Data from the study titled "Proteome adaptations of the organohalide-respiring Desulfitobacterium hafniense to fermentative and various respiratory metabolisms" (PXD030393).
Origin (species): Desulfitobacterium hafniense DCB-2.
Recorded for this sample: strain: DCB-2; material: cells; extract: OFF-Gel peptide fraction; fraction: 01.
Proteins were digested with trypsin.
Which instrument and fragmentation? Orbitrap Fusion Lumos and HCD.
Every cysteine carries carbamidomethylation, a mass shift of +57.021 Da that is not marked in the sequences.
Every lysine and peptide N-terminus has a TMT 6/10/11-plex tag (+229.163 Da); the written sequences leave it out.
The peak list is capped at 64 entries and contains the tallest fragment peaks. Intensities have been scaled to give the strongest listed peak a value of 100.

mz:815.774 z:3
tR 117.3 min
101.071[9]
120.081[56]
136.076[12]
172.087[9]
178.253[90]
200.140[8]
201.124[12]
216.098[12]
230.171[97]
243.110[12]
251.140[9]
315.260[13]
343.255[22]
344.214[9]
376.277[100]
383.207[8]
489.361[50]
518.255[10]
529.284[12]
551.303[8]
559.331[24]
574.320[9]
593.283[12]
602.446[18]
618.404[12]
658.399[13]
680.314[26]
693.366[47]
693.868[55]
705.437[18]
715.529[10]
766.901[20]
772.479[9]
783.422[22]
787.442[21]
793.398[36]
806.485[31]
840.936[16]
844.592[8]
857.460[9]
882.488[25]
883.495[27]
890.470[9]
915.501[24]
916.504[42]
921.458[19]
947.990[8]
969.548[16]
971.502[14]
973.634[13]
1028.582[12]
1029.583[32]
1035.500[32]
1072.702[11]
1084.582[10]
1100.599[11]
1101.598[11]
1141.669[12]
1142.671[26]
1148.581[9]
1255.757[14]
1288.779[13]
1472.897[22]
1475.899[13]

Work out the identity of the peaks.
376.277 y1, 230.171 whole tag, 489.361 y2, 793.398 b5, 1035.500 b7, 806.485 y5, 883.495 y13^2, 680.314 b4, 921.458 b6, 705.437 y4, 969.548 y6, 971.502 b7-64, 529.284 b3-64, 136.076 imm Y, 593.283 b3, 618.404 y3, 1084.582 b8-64, 857.460 b6-64, 1148.581 b8, 344.214 y4-18^2, 101.071 imm Q

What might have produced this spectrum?
M(ox)TDSIQNLLSQYTSEIK
Confidence: high

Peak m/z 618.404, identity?
What appears at m/z 618.404 is y3, namely the last 3 residues (EIK), charge 1+.

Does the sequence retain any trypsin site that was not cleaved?
The peptide contains none.